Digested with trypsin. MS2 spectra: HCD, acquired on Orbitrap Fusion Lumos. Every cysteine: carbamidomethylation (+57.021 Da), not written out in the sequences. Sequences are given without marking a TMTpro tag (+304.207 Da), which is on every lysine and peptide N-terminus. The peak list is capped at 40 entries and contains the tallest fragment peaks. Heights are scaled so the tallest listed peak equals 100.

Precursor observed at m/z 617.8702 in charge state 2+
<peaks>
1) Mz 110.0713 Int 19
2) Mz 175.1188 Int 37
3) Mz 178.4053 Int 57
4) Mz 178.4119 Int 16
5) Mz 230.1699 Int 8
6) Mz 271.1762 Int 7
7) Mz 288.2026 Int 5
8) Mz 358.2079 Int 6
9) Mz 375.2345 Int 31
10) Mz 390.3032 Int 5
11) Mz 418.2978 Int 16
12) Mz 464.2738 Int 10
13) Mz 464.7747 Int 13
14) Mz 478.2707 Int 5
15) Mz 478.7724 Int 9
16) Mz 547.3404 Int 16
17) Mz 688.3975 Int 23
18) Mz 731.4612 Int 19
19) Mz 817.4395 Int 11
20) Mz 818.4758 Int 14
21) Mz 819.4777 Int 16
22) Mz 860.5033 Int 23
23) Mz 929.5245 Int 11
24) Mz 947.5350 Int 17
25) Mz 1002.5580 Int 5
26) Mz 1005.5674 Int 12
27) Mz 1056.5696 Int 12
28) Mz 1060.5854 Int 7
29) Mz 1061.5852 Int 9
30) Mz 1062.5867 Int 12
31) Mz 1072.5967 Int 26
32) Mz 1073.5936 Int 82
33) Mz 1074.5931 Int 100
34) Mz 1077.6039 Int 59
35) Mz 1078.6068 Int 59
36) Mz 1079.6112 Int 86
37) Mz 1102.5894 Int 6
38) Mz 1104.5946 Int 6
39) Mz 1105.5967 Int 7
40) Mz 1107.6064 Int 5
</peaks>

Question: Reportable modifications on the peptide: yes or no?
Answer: None to report.

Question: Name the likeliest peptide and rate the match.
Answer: LEALESLR
Confidence: 99%

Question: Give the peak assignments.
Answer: y_1 (175.12), y_2-NH3 (271.18), y_2 (288.20), y_3-NH3 (358.21), y_3 (375.23), a_1 (390.30), b_1 (418.30), b_2 (547.34), y_6 (688.40), b_4 (731.46), y_7 (817.44), b_5 (860.50), b_6-H2O (929.52), b_6 (947.54)